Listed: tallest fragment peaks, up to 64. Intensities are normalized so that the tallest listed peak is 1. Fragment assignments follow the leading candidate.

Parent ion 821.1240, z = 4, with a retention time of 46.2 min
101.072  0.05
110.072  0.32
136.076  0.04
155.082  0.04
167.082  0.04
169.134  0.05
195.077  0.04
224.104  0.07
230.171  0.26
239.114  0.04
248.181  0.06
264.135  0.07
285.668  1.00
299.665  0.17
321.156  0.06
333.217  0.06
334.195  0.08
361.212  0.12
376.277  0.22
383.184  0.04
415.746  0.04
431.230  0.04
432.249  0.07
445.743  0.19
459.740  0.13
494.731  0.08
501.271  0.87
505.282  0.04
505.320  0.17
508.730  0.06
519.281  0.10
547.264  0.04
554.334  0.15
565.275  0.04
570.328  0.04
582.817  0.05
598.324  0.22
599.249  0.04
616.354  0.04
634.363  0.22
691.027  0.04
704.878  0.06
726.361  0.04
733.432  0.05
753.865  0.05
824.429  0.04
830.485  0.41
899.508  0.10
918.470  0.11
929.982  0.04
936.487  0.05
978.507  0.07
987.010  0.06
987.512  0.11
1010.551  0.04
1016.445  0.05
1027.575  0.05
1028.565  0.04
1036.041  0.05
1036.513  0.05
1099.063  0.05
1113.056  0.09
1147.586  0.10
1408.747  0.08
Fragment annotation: 101.072: imm Q | 110.072: imm H | 155.082: int GP | 230.171: whole tag | 239.114: int HT | 333.217: a1 | 361.212: b1 | 376.277: y1 | 415.746: y5++ | 432.249: b2 | 501.271: b3-H3PO4 | 505.320: y2 | 565.275: int PSAAHT | 582.817: y8-H3PO4++ | 598.324: b4-H3PO4 | 599.249: b3 | 616.354: y3-H2O | 634.363: y3 | 704.878: y10-H3PO4++ | 733.432: y4 | 753.865: y10++ | 830.485: y5 | 899.508: y6-H3PO4 | 987.010: y16-H3PO4++ | 987.512: y16-H3PO4++ isotope | 1016.445: b8-H3PO4 | 1027.575: y7-H3PO4 | 1408.747: y10-H3PO4
Candidate sequences:
- [TMT6plex]-MAS[Phospho]PPPS[Phospho]GPPSAAHTPFHQS[Phospho]PVEEK[TMT6plex], 60%
- [TMT6plex]-MAS[Phospho]PPPSGPPSAAHT[Phospho]PFHQS[Phospho]PVEEK[TMT6plex], 30%
- [TMT6plex]-MAS[Phospho]PPPSGPPS[Phospho]AAHTPFHQS[Phospho]PVEEK[TMT6plex], 10%
The site of the modification is ambiguous.
Protein's organism: Mus musculus
Observed mass: 3280.467 Da

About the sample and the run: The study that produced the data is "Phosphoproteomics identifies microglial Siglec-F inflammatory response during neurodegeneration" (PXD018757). Organism: Mus musculus. Digested with trypsin. Precursor fragmentation: HCD.